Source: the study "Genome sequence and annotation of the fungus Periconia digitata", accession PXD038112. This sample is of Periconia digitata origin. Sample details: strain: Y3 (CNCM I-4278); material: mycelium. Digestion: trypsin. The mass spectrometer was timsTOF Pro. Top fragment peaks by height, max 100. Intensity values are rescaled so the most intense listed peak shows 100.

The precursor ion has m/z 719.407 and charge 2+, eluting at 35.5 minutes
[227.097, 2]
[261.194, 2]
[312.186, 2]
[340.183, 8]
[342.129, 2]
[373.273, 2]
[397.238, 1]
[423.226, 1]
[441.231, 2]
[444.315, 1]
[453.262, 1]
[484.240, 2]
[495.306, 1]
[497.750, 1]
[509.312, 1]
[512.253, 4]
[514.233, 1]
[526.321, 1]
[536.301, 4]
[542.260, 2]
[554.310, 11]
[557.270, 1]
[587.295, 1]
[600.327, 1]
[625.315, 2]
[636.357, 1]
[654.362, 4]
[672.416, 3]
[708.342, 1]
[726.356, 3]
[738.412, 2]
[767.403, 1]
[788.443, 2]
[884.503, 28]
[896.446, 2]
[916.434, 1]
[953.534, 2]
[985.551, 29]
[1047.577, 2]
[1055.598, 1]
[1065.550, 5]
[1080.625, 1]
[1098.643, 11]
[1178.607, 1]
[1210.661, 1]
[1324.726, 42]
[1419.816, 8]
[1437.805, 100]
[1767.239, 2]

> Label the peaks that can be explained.
1437.805 -> p; 1324.726 -> y12; 985.551 -> y9; 884.503 -> y8; 554.310 -> b5; 1098.643 -> y10; 340.183 -> b3; 1065.550 -> b10; 654.362 -> y12-NH3 2+; 536.301 -> b5-H2O; 672.416 -> y6; 312.186 -> a3; 441.231 -> int PELT; 342.129 -> int PDE; 373.273 -> y3; 625.315 -> int PDEVAL; 1210.661 -> y11-NH3; 1178.607 -> b11; 1080.625 -> y10-H2O; 453.262 -> b4; 526.321 -> a5; 444.315 -> y4

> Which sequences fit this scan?
LPELTPDEVALIK
ID confidence: almost certain
Lower-ranked matches: -

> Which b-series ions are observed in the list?
b3, b4, b5, b10 and b11.

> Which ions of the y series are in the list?
y3, y4, y6, y8, y9, y10 and y12.

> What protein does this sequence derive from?
beta-glucosidase (PDIGIT_LOCUS12823, A0A9W4UPB4), residues 319 to 331.